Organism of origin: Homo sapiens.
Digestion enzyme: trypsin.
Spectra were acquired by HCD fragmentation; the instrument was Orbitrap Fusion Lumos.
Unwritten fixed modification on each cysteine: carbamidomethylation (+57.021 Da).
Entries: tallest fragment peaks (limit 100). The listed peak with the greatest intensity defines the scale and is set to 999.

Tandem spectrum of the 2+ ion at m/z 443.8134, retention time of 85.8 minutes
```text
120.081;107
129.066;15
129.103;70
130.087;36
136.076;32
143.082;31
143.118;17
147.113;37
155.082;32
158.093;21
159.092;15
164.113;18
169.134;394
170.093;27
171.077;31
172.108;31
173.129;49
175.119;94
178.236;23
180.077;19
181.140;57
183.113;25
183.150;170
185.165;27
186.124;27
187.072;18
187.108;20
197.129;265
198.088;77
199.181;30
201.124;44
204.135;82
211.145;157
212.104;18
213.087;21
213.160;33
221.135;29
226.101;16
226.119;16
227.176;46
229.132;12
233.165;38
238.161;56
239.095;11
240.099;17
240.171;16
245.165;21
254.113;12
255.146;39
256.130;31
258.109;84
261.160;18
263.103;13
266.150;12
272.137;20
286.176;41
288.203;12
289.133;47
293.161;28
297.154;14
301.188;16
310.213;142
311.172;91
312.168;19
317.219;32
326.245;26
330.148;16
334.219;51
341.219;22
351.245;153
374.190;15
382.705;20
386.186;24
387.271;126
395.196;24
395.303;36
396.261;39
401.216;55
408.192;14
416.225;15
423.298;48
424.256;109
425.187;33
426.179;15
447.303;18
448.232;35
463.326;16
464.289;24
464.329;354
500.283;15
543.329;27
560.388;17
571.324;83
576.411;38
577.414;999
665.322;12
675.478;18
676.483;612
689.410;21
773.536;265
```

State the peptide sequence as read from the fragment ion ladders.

With a charge of 2+, the precursor at m/z 443.8134 amounts to 885.612 Da as a neutral molecule.

y series, C-terminal residue first, counted from water plus a proton (19.018):
y1 181.140: +162.122 = R(+6.02)
y2 238.161: +57.021 = G
y3 351.245: +113.084 = L/I
y4 464.329: +113.084 = L/I
y5 577.414: +113.085 = L/I
y6 676.483: +99.069 = V
y7 773.536: +97.053 = P
MH+ exceeds the last y ion by 113.08, corresponding to L/I

The b ladder begins at 1.007 (a proton) and is read from the N-terminus:
b2 211.145: +210.138 = tentatively L/I + P, order unknown
b3 310.213: +99.068 = V
b4 423.298: +113.085 = L/I

LPVLLLGR[Label:13C(6)] matches; calculated mass 885.611 Da. Note that the steps do not separate L from I.

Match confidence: near certain
Peaks accounted for:
m/z 164.113: y1-NH3
m/z 169.134: internal-PV-CO
m/z 181.140: y1
m/z 183.150: a2
m/z 185.165: internal-VL-CO
m/z 197.129: internal-PV
m/z 199.181: internal-LL-CO
m/z 211.145: b2
m/z 213.160: internal-VL
m/z 221.135: y2-NH3
m/z 227.176: internal-LL
m/z 238.161: y2
m/z 310.213: b3
m/z 326.245: internal-VLL
m/z 334.219: y3-NH3
m/z 351.245: y3
m/z 387.271: y7 2+
m/z 395.303: a4
m/z 423.298: b4
m/z 447.303: y4-NH3
m/z 464.329: y4
m/z 560.388: y5-NH3
m/z 577.414: y5
m/z 676.483: y6
m/z 773.536: y7